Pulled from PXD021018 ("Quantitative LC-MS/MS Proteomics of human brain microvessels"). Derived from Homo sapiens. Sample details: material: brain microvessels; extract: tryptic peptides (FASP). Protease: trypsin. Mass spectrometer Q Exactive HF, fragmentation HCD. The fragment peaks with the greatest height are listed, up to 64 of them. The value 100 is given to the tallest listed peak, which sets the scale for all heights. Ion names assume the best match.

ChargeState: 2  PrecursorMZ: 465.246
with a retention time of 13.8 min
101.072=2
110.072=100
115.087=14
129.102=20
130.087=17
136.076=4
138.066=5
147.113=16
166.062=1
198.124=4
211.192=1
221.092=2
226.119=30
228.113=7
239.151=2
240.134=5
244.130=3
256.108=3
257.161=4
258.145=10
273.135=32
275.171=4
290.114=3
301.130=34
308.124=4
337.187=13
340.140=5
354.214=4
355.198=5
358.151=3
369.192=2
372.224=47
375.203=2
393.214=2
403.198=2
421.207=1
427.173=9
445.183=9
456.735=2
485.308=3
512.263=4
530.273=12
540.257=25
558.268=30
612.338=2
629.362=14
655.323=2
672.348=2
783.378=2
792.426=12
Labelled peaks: {"y1 +K": 147.11, "y2 +Q": 275.17, "y3 +P": 372.22, "y4 +L": 485.31, "y6 +GS": 629.36, "y7 +Y": 792.43, "b2 +HY": 301.13, "b3 +G": 358.15, "b4 +S": 445.18, "b5 +L": 558.27, "b6 +P": 655.32, "b7 +Q": 783.38, "y1-H2O": 129.10, "y1-NH3": 130.09, "y2-H2O": 257.16, "y2-NH3": 258.15, "y3-H2O": 354.21, "y3-NH3": 355.20, "y6-NH3": 612.34, "b3-H2O": 340.14, "b4-H2O": 427.17, "b5-H2O": 540.26, "a2": 273.14, "a5": 530.27, "parent-NH3²⁺": 456.74, "int. PQ-CO": 198.12, "int. YG": 221.09, "int. PQ": 226.12, "int. YGS-H2O": 290.11, "int. YGS": 308.12, "int. YGSL": 421.21, "immonium Q": 101.07, "immonium H": 110.07, "immonium Y": 136.08}
Top hit: HYGSLPQK (prob. 99%)
Theoretical neutral mass: 928.4767 Da
Bond coverage: 7 of 7
Protein: Myelin basic protein (MBP, P02686)
Neutral mass: 928.477 Da
Termini: one end was not made by the enzyme